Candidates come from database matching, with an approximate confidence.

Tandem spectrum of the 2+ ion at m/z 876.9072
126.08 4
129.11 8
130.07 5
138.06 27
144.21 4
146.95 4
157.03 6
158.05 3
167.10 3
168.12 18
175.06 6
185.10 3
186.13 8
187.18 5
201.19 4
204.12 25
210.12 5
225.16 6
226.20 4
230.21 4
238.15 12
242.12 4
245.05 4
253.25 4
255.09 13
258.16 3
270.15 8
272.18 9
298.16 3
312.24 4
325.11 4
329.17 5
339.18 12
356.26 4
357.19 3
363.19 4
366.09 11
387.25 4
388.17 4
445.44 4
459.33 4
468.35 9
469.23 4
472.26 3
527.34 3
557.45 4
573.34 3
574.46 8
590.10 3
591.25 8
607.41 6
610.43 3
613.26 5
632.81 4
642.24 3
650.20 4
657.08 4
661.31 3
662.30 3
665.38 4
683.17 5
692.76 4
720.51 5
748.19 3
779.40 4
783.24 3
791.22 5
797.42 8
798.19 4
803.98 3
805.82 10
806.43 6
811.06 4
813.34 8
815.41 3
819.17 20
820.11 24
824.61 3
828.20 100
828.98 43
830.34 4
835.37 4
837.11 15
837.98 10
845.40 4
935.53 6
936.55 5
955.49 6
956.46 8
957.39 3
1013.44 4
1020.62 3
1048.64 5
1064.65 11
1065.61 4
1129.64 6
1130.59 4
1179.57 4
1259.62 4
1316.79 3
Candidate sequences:
  RLS(+79.97)HDETNIFSTPR (98%)
Mods: phosphorylation on S3; Theoretical neutral mass: 1751.7992 Da; From protein: Probable G-protein coupled receptor 162 (Gpr162, Q3UN16); Position in protein: 411-424; Taxon: Mus musculus; Measured neutral mass: 1751.800 Da; Stretches of unproven order: R1-L2, E6-I9, F10-T12
Explained peaks: 175.06 y1 | 272.18 y2 | 607.41 y5 | 1064.65 y9 | 1179.57 y10 | 1316.79 y11 | 270.15 b2 | 255.09 y2-NH3 | 356.26 y3-NH3 | 253.25 b2-NH3 | 339.18 b3-H3PO4 | 591.25 b5-H3PO4 | 1048.64 b9-H3PO4 | 129.11 a1 | 661.31 a5 | 468.35 y8++ or b8-H3PO4++ | 828.20 p-H3PO4++ | 1065.61 y9 M+1

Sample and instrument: Sample from Mus musculus. Run on Orbitrap Fusion Lumos. Fragments were measured at unit resolution, so match them within 0.5 m/z.